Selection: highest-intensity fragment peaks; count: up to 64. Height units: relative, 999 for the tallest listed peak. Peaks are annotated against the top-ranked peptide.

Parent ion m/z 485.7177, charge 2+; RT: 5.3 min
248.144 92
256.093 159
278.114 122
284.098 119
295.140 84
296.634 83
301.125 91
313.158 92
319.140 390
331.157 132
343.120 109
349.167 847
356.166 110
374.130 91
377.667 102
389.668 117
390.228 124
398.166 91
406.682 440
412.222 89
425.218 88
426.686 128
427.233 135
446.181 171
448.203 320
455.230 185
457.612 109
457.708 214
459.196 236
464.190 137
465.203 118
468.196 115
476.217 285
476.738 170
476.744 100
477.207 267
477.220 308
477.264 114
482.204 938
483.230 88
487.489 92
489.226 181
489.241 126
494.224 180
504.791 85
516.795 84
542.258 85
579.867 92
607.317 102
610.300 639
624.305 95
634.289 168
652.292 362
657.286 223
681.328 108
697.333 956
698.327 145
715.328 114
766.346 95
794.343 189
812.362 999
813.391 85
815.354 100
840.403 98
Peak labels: {"y2 +YH": 319.14, "y3 +Y": 482.20, "y4 +K": 610.30, "y5 +S": 697.33, "y5^2": 349.17, "y6 +D": 812.36, "y6^2": 406.68, "b5": 489.23, "b6 +Y": 652.29, "b7 +Y": 815.35, "y3-18": 464.19, "y6-18": 794.34, "y6-17^2": 398.17, "y7-18^2": 448.20, "b3-18": 256.09, "b4-18": 343.12, "b6-18": 634.29, "precursor-17^2": 477.21, "internal KYY": 455.23, "internal DSKY": 494.22, "internal SKYY": 542.26}
Leading candidate: GTDSKYYH - high
Molecular formula: C43H59N11O15; Explained intensity: 59%; Order not shown by the fragments: G1-T2

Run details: The sample was sourced from Mus musculus. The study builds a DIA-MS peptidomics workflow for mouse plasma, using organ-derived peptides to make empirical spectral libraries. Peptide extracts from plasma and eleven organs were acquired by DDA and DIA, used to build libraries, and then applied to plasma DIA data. No enzymatic digestion preceded the measurement of these peptides. Instrument for these spectra: timsTOF HT.